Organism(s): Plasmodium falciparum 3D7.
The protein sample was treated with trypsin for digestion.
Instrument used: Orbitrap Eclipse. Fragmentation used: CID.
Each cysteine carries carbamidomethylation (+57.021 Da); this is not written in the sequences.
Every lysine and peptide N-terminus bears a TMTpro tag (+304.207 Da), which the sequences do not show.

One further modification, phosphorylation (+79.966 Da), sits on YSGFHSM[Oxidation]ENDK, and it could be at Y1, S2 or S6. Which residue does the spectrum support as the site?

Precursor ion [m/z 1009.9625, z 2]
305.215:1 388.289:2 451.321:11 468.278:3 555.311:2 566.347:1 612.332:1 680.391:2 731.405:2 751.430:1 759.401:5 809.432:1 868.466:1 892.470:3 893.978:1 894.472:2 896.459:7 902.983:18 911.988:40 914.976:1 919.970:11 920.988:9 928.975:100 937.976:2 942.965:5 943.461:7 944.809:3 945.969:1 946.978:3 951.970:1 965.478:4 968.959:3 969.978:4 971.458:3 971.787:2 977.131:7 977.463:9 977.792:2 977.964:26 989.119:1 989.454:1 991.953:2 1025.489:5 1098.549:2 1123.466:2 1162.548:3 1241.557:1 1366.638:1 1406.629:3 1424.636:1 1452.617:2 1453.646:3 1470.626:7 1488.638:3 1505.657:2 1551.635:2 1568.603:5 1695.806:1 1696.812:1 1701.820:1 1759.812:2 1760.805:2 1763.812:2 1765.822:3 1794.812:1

Position of the modification: S6. Written out: YSGFHS[Phospho]M[Oxidation]ENDK. Agreement with b2 at 555.311, b4 at 759.401 and b5 at 896.459 is found for S6 but not for S2. The evidence from b1 at 468.278, b4 at 759.401 and b5 at 896.459 fits S6 and not Y1.

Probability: 99%
What each peak is: {"305.215": "cleaved tag", "451.321": "y1", "468.278": "b1", "555.311": "b2", "566.347": "y2", "612.332": "b3", "680.391": "y3", "731.405": "a4", "759.401": "b4", "809.432": "y4", "868.466": "a5", "892.470": "y5-CH4SO", "896.459": "b5", "965.478": "b6-H3PO4", "977.964": "p-CH4SO^2+", "1025.489": "y6-H3PO4", "1123.466": "y6", "1162.548": "y7-H3PO4", "1241.557": "b8-H3PO4", "1366.638": "y9-H3PO4", "1470.626": "b10-H3PO4", "1551.635": "y10", "1568.603": "b10"}